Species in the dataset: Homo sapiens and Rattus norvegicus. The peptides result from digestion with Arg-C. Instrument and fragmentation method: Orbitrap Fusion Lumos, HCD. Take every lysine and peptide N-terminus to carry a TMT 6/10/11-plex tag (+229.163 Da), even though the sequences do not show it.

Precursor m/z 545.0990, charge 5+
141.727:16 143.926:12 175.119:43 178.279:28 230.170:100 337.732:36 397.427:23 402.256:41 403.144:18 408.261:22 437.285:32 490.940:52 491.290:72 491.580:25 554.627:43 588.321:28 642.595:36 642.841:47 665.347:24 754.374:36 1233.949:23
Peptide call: ATNKQMREEDQEEAAKR (90%)
Calculated mass: 2720.4484 Da | Intensity explained: 43% | Bond coverage: 6 of 16 | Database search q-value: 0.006 | Neutral mass: 2720.459 Da
Annotation:
y1 175.119
whole tag 230.170
y4(2+) 337.732
b2 402.256
b4(2+) 437.285
b10(3+) 554.627
y8(2+) 588.321